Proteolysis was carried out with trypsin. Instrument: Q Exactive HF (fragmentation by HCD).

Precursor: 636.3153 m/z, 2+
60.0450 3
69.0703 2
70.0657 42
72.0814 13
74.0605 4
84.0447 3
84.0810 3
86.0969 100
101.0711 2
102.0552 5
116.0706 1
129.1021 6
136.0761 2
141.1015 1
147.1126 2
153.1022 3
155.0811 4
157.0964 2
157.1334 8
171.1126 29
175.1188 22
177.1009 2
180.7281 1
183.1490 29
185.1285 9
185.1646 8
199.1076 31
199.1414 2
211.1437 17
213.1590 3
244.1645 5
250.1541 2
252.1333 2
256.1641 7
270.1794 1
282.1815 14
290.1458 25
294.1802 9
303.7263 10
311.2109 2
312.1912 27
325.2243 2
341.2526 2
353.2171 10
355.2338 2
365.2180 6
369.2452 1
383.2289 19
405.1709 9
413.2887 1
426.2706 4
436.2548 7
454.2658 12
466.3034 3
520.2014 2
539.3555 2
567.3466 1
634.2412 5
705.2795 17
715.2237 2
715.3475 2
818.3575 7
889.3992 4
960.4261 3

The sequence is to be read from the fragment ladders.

Precursor (2+) at m/z 636.3153: neutral mass 1270.616 Da.

y series, read from the C-terminus, starting from water plus a proton (19.018):
y1 175.1188: +156.1010 = R
y2 290.1458: +115.0270 = D
y3 405.1709: +115.0251 = D
y4 520.2014: +115.0305 = D
y5 634.2412: +114.0398 = N
y6 705.2795: +71.0383 = A
y7 818.3575: +113.0780 = L/I
y8 889.3992: +71.0417 = A
From the final y ion to the whole peptide (MH+): 382.22 = unidentified residues

Stepping through the b ions from the N-terminus, beginning from a proton (1.007):
b2 199.1076: +198.1003 = possibly P + T
b3 312.1912: +113.0836 = L/I
b4 383.2289: +71.0377 = A
b5 454.2658: +71.0369 = A
b6 567.3466: +113.0808 = L/I

Result: [198.1003]LAALANDDDR, incomplete where a mass is shown. Read L as L or I.

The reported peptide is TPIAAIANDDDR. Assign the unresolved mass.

198.1003 = TP (calculated 198.100)
Its calculated mass is 1270.615 Da, and the precursor gives 1270.616.

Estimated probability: 99%
Peak annotations: 175.1188 -> y1+ | 290.1458 -> y2+ | 405.1709 -> y3+ | 520.2014 -> y4+ | 634.2412 -> y5+ | 705.2795 -> y6+ | 818.3575 -> y7+ | 889.3992 -> y8+ | 199.1076 -> b2+ | 312.1912 -> b3+ | 383.2289 -> b4+ | 454.2658 -> b5+ | 567.3466 -> b6+ | 294.1802 -> b3-H2O+ | 365.2180 -> b4-H2O+ | 436.2548 -> b5-H2O+ | 74.0605 -> a1+ | 171.1126 -> a2+ | 355.2338 -> a4+ | 426.2706 -> a5+ | 539.3555 -> a6+ | 157.1334 -> internal IA-CO | 183.1490 -> internal PI-CO | 185.1285 -> internal IA | 211.1437 -> internal PI | 256.1641 -> internal IAA | 282.1815 -> internal PIA | 353.2171 -> internal PIAA | 466.3034 -> internal PIAAI | 70.0657 -> P immonium | 86.0969 -> L/I immonium